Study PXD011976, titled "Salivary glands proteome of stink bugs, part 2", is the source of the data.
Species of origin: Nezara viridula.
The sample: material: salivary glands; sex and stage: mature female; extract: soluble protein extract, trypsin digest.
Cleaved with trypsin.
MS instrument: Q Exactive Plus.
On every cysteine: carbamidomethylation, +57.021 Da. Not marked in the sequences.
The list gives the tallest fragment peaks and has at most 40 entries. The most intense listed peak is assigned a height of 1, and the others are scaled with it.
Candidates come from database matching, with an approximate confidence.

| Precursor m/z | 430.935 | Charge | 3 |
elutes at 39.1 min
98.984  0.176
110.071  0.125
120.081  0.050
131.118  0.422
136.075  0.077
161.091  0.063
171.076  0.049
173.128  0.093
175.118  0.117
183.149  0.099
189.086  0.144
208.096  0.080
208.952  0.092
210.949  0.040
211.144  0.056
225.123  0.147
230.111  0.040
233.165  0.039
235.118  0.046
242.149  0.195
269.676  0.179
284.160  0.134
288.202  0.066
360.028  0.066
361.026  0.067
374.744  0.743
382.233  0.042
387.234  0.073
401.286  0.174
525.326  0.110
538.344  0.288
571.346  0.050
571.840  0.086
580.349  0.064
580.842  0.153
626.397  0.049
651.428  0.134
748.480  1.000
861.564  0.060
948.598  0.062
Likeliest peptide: LQTSLPLHLLR
Conf.: 99%
Mods: none; Chemical formula: C59H103N17O15; Theoretical neutral mass: 1289.7820 Da; Explained intensity: 71%; Bond coverage: 9 of 10; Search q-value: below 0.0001; Species: Nezara viridula; Precursor neutral mass: 1289.783 Da; Stretches of unproven order: L1-Q2
Fragment ions: immonium H at 110.07, TS-CO internal at 161.09, TS-H2O internal at 171.08, y1 at 175.12, LP-CO internal at 183.15, TS internal at 189.09, LP internal at 211.14, b2-NH3 at 225.12, QT internal at 230.11, b2 at 242.15, y4^2 at 269.68, y2 at 288.20, y6^2 at 374.74, y3 at 401.29, y9^2 at 525.33, y4 at 538.34, y10-H2O^2 at 580.35, y10-NH3^2 at 580.84, y5 at 651.43, y6 at 748.48, y7 at 861.56, y8 at 948.60